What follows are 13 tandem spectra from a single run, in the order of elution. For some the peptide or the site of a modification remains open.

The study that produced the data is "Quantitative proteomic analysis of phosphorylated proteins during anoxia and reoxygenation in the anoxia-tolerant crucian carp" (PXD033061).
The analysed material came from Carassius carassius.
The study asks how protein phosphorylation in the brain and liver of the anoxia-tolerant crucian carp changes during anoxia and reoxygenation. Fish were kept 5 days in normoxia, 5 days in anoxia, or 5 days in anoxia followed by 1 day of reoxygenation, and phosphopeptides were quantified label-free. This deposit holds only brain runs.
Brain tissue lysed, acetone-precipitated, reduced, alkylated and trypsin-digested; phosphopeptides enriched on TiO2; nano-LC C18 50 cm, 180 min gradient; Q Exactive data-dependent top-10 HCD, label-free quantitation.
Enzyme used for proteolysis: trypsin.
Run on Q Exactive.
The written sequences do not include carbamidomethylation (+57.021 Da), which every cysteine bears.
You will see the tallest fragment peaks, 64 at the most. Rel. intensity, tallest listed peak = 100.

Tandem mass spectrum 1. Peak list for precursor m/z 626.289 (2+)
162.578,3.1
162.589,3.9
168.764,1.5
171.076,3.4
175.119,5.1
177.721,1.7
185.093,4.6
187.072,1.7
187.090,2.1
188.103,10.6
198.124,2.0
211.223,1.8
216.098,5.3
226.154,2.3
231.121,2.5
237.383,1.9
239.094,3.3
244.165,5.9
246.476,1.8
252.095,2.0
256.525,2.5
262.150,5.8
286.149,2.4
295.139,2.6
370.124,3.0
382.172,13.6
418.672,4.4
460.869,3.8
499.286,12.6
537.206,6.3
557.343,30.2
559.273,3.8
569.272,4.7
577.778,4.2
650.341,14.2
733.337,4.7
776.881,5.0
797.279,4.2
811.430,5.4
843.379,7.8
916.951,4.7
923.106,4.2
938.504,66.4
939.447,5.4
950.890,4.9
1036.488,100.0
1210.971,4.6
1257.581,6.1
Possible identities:
  NTPSQS[+79.9663]PVVSR (possible, 60%)
  NTPS[+79.9663]QSPVVSR (possible, 40%)
Same sequence; the site is what is uncertain.
Neutral mass: 1250.563 Da
Peak identities under the best match: 175.12 is y1; 185.09 is int PS; 188.10 is a2; 216.10 is b2; 262.15 is y2; 295.14 is b3-H2O; 382.17 is b4-H2O; 557.34 is y5; 569.27 is y10 2+; 938.50 is y9-H3PO4; 939.45 is y8; 1036.49 is y9

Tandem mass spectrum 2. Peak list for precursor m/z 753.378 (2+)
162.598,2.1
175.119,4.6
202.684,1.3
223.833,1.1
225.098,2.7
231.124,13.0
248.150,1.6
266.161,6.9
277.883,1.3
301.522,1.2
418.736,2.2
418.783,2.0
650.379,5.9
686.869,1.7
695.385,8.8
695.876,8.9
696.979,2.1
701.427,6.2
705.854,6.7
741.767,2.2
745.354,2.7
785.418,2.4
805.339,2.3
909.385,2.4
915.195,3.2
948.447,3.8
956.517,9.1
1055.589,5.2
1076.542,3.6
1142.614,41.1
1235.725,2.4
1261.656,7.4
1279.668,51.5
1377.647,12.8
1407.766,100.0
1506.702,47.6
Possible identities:
  KHSVS[+79.9663]ADNLTVVR (probable, 95%)
Modified residues: phosphorylation on S5; Elemental formula: C60H105N20O23P; Calculated mass: 1504.7399 Da; Backbone bonds with an ion: 4 of 12; Protein: Cyclin-Y-like isoform X1 (LOC113042239, A0A6P6J930); Neutral mass: 1504.741 Da; Order not fixed by the main ion series: S3-D7, N8-V12
Peak identities: 175.12 is y1; 248.15 is b2-H2O; 266.16 is b2; 701.43 is y6; 805.34 is b7; 956.52 is y9-H3PO4; 1055.59 is y10-H3PO4; 1142.61 is y11-H3PO4; 1279.67 is y12-H3PO4; 1377.65 is y12

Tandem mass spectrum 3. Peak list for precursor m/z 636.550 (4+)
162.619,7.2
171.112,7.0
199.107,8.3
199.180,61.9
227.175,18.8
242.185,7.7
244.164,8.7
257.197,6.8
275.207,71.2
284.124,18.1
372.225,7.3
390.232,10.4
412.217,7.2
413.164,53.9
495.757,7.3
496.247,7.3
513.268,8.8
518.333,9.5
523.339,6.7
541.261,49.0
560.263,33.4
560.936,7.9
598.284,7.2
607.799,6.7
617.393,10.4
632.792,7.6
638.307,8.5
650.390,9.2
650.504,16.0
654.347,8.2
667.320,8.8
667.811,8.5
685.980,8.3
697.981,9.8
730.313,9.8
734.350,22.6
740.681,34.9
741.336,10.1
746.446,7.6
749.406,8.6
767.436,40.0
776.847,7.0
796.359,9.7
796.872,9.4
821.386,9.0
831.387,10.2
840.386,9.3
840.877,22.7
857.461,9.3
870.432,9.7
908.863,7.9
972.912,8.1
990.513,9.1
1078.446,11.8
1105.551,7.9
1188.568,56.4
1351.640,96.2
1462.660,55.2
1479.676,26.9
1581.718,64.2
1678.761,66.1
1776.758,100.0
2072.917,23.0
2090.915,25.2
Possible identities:
  LLKPGEEPTEYT[+79.9663]DDEEVKDKK (likely, 75%)
  LLKPGEEPT[+79.9663]EYTDDEEVKDKK (unlikely, 15%)
  LLKPGEEPTEY[+79.9663]TDDEEVKDKK (unlikely, 5%)
Same sequence; the site is what is uncertain.
Neutral mass: 2542.171 Da
Peak identities under the best match: 171.11 is int PT-CO; 199.11 is int PT; 199.18 is a2; 227.18 is b2; 242.19 is int LK; 257.20 is y2-H2O; 275.21 is y2; 284.12 is int PGE; 372.23 is y3-H2O; 390.23 is y3; 412.22 is int KPGE; 413.16 is int PGEE; 495.76 is y8 2+; 518.33 is y4; 617.39 is y5; 730.31 is y18 3+; 746.45 is y6; 749.41 is b7-H2O; 767.44 is b7; 857.46 is y7-H2O; 990.51 is y8; 1105.55 is y9; 1188.57 is y10-H3PO4; 1351.64 is y11-H3PO4; 1581.72 is y13-H3PO4; 1678.76 is y14-H3PO4; 1776.76 is y14; 2090.92 is y18-H3PO4

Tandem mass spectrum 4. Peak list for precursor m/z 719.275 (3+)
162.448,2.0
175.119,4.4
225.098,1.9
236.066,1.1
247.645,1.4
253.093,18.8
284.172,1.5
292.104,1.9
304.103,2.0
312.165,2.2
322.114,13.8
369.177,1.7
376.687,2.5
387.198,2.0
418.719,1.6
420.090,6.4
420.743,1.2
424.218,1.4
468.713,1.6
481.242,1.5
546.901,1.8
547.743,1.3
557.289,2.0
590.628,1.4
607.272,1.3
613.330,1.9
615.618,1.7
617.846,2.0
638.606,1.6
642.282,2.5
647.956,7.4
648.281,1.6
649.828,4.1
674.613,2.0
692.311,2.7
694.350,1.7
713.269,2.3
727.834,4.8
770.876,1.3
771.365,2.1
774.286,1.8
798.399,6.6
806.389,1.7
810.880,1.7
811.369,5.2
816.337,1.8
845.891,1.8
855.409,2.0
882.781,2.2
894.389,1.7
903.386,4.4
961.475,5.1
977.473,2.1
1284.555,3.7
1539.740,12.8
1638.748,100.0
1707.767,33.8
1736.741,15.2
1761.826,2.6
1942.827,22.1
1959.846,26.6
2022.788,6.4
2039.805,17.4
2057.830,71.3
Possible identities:
  DHS[+79.9663]PSAVAYNS[+79.9663]DEERYR (confident, 99%)
Modified residues: phosphorylation on S3 and phosphorylation on S11; Elemental formula: C83H124N26O38P2; Calculated mass: 2154.8045 Da; Backbone bonds with an ion: 7 of 16; Protein: Pre-mRNA 3'-end-processing factor FIP1 (fip1l1b, A0A6P6JJL8); Neutral mass: 2154.803 Da; Order not fixed by the main ion series: D1-H2, P4-V7, A8-D12, R15-Y16
Peak identities: 175.12 is y1; 225.10 is a2; 247.65 is y3 2+; 253.09 is b2; 312.17 is y4 2+; 322.11 is b3-H3PO4; 376.69 is y5 2+; 420.09 is b3; 468.71 is y7-H3PO4 2+; 692.31 is y11-H3PO4 2+; 713.27 is precursor-H2O 3+; 727.83 is y12-H3PO4 2+; 774.29 is b7; 903.39 is y15-H3PO4 2+; 1284.56 is y10-H3PO4; 1638.75 is y14-H3PO4; 1736.74 is y14; 2022.79 is y16-H2O

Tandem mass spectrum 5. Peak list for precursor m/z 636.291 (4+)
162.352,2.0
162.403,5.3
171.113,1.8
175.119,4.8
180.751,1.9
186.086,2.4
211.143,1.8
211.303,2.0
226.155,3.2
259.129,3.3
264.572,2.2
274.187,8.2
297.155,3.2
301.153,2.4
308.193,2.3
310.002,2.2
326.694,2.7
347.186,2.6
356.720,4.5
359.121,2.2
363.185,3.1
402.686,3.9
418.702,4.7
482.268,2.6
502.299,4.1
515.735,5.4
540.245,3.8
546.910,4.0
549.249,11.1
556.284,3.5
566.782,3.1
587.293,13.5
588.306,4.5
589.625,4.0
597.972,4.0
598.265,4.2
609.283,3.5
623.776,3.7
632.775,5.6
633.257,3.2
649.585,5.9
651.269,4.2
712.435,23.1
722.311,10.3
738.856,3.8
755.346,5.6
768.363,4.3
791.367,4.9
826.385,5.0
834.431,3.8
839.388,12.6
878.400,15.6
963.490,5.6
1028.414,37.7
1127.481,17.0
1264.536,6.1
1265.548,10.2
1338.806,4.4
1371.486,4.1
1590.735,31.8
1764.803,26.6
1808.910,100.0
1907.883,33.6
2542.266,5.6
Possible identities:
  ANKVS[+79.9663]PTSSGGVIHVYADDSNSEK (probable, 85%)
  other (unlikely, 15%)
Modified residues: phosphorylation on S5; Elemental formula: C103H165N30O43P; Calculated mass: 2541.1384 Da; Backbone bonds with an ion: 9 of 23; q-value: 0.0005; Neutral mass: 2541.135 Da; Order not fixed by the main ion series: A1-N2, K3-T7, V12-I13, A17-N21, S22-K24
Peak identities: 186.09 is b2; 259.13 is y2-NH3; 297.16 is b3-NH3; 363.19 is y3; 482.27 is b5-H3PO4; 623.78 is y11-H2O 2+; 632.78 is y11 2+; 738.86 is y13 2+; 839.39 is b16 2+; 1028.41 is y9; 1127.48 is y10; 1264.54 is y11; 1590.74 is y15; 1764.80 is y17

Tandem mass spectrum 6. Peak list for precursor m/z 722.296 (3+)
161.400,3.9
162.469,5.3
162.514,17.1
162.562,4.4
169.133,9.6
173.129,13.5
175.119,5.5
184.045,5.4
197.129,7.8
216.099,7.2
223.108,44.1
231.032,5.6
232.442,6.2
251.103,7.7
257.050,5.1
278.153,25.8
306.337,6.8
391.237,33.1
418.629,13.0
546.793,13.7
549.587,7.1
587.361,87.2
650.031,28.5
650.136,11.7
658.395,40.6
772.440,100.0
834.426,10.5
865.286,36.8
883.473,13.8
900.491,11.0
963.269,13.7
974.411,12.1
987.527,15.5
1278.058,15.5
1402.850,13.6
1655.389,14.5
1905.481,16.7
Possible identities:
  SYS[+79.9663]EEDGDAGSSQNAPVLMK (likely, 80%)
  S[+79.9663]YSEEDGDAGSSQNAPVLMK (unlikely, 10%)
  other (unlikely, 10%)
Same sequence; the site is what is uncertain.
Protein: Rabphilin-3A (LOC113051731, A0A6P6KH93); Neutral mass: 2163.866 Da
Peak identities under the best match: 169.13 is int PV-CO; 197.13 is int PV; 216.10 is int SQ; 223.11 is a2; 251.10 is b2; 278.15 is y2; 391.24 is y3; 587.36 is y5; 658.40 is y6; 772.44 is y7; 865.29 is b8-H3PO4; 883.47 is y8-NH3; 900.49 is y8; 963.27 is b8; 987.53 is y9

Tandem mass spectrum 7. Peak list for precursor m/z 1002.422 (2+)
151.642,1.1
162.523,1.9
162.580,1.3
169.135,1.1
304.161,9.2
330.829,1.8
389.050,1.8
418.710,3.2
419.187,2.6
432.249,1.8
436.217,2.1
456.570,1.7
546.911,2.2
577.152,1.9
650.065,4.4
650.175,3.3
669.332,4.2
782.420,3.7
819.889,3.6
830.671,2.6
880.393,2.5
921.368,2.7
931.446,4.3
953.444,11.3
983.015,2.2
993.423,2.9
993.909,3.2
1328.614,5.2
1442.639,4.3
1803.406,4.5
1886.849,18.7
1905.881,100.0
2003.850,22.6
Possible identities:
  [-17.0265]-QSS[+79.9663]PVNSTENDIHIDER (likely, 70%)
  [-17.0265]-QS[+79.9663]SPVNSTENDIHIDER (unlikely, 15%)
Same sequence; the site is what is uncertain.
Protein: Eukaryotic translation initiation factor 4E type 3 (eif4e3, A0A6P6J4Y0); Neutral mass: 2002.829 Da
Peak identities under the best match: 304.16 is y2; 419.19 is y3; 669.33 is y5; 782.42 is y6; 819.89 is y14 2+; 953.44 is precursor-H3PO4 2+; 993.42 is precursor-H2O 2+; 993.91 is precursor-NH3 2+; 1328.61 is y11; 1442.64 is y12

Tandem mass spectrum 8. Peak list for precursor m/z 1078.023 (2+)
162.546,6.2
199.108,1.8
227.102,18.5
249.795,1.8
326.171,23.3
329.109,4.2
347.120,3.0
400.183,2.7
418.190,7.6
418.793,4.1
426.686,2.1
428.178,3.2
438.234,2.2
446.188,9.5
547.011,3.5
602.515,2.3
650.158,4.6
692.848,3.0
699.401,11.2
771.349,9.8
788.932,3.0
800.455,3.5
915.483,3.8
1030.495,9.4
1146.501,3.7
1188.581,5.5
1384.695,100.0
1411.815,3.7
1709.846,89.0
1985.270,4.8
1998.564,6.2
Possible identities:
  SDSGVPEVPVSADDTPEVLNK (probable, 90%)
Modified residues: none; Elemental formula: C91H147N23O37; Calculated mass: 2154.0328 Da; Backbone bonds with an ion: 8 of 20; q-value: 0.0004; Protein: Phosphatidate cytidylyltransferase (LOC113048873, A0A6P6K647); Neutral mass: 2154.031 Da; Order not fixed by the main ion series: S1-G4, P6-V8, P9-V10, S11-A12, P16-K21
Peak identities: 199.11 is int TP; 227.10 is int PE; 326.17 is int VPE; 329.11 is b4-H2O; 347.12 is b4; 418.19 is a5; 428.18 is b5-H2O; 446.19 is b5; 692.85 is y13 2+; 699.40 is y6; 771.35 is b8; 800.46 is y7; 915.48 is y8; 1030.50 is y9; 1188.58 is y11; 1384.70 is y13; 1709.85 is y16

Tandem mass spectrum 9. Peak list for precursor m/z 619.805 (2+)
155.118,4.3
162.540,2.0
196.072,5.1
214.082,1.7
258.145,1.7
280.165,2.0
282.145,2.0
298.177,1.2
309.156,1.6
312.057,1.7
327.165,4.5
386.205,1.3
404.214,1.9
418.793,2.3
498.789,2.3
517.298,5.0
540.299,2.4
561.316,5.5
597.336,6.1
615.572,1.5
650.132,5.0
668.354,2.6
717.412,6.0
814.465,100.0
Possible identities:
  GSS[+79.9663]LPSILEQK (probable, 90%)
  GS[+79.9663]SLPSILEQK (unlikely, 5%)
Same sequence; the site is what is uncertain.
Modified residues: phosphorylation on S3; Elemental formula: C50H88N13O21P; Calculated mass: 1237.5955 Da; Backbone bonds with an ion: 5 of 10; Neutral mass: 1237.595 Da; Order not fixed by the main ion series: G1-S3, S6-I7, E9-K11
Peak identities under the best match: 214.08 is b3-H3PO4; 258.15 is y2-NH3; 280.17 is int LPS-H2O; 298.18 is int LPS; 312.06 is b3; 327.17 is b4-H3PO4; 386.21 is y3-H2O; 404.21 is y3; 498.79 is y9-H3PO4 2+; 517.30 is y4; 540.30 is int PSILE; 717.41 is y6; 814.47 is y7

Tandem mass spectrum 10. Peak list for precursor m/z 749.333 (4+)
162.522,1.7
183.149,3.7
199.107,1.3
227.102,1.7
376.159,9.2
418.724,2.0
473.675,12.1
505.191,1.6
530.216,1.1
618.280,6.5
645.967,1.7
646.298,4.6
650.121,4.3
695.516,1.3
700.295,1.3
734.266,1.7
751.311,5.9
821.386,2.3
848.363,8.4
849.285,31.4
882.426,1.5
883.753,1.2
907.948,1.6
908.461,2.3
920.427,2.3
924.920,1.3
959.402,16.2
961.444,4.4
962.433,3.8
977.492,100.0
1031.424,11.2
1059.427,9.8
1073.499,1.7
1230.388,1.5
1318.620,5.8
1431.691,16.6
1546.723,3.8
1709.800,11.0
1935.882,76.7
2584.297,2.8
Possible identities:
  RS[+79.9663]SAHDDPIPEYDLPEDPRWEFSR (possible, 50%)
  RSS[+79.9663]AHDDPIPEYDLPEDPRWEFSR (possible, 40%)
Same sequence; the site is what is uncertain.
Neutral mass: 2993.303 Da
Peak identities under the best match: 199.11 is int PE-CO; 227.10 is int PE; 376.16 is b7-H3PO4 2+; 473.68 is b8 2+; 505.19 is int PEYD; 530.22 is b9 2+; 618.28 is int PEYDL; 645.97 is y15 3+; 734.27 is b6; 751.31 is b7-H3PO4; 848.36 is b8-H3PO4; 849.29 is b7; 961.44 is b9-H3PO4; 977.49 is y7; 1031.42 is a9; 1059.43 is b9; 1073.50 is y17 2+; 1318.62 is y10; 1431.69 is y11; 1546.72 is y12; 1709.80 is y13; 1935.88 is y15

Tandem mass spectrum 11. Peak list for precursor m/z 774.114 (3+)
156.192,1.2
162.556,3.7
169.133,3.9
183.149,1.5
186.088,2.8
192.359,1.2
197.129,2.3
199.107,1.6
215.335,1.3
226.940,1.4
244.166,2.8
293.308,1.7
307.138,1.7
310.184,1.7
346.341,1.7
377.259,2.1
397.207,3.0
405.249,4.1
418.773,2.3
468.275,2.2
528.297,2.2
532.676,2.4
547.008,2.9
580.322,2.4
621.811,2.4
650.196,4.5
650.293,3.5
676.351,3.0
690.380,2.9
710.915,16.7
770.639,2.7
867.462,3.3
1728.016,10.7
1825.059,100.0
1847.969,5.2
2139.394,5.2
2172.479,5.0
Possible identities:
  ADIPVPPPLPPPTLPKPSVYPK (probable, 90%)
Modified residues: none; Elemental formula: C113H178N24O28; Calculated mass: 2319.3242 Da; Backbone bonds with an ion: 6 of 21; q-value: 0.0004; Protein: Protein piccolo (pcloa, A0A6P6MH76); Neutral mass: 2319.320 Da; Order not fixed by the main ion series: A1-P4, P8-L9, P10-P17, S18-Y20, P21-K22
Peak identities: 169.13 is int PV-CO; 197.13 is int PV; 199.11 is int PT; 244.17 is y2; 397.21 is b4; 405.25 is int PPPL; 690.38 is b7; 710.92 is y13 2+; 1728.02 is b17; 1825.06 is y17

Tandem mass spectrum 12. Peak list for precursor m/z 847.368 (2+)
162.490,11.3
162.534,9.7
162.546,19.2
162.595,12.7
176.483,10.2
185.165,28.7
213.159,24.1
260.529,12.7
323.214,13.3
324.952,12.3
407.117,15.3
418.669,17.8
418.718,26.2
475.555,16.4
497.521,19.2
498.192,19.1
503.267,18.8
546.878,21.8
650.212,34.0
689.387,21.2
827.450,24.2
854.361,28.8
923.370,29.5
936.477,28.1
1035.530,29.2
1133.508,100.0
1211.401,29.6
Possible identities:
  VLYSPIS[+79.9663]PCVSPS[+79.9663]K (possible, 45%)
  VLYSPIS[+79.9663]PCVS[+79.9663]PSK (possible, 40%)
  other (unlikely, 15%)
Same sequence; the site is what is uncertain.
Neutral mass: 1692.721 Da
Peak identities under the best match: 185.17 is a2; 213.16 is b2; 418.67 is y7-H2O 2+; 498.19 is y4; 854.36 is y7; 923.37 is y8-H3PO4; 1133.51 is y10-H3PO4

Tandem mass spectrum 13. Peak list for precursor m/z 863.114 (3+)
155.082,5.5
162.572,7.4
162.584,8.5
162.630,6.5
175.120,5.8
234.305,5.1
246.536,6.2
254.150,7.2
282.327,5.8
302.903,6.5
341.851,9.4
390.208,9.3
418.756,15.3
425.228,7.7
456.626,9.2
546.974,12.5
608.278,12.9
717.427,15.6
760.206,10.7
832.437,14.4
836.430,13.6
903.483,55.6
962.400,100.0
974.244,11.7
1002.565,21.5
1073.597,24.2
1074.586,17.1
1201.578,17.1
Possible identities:
  RQS[+79.9663]APDNIPGVLSVAVADLTLSQR (probable, 90%)
Modified residues: phosphorylation on S3; Elemental formula: C107H184N33O39P; Calculated mass: 2586.3167 Da; Backbone bonds with an ion: 9 of 23; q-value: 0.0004; Protein: TBC1 domain family member 12-like isoform X1 (LOC113056369, A0A6P6L2X9); Neutral mass: 2586.320 Da; Order not fixed by the main ion series: R1-I8, P9-V11, L12-V14, L19-L21, S22-Q23
Peak identities: 155.08 is int PG; 175.12 is y1; 254.15 is int PGV; 390.21 is y3; 425.23 is b4-H3PO4; 608.28 is b11 2+; 717.43 is y6; 832.44 is y7; 903.48 is y8; 962.40 is b8; 1002.57 is y9; 1073.60 is y10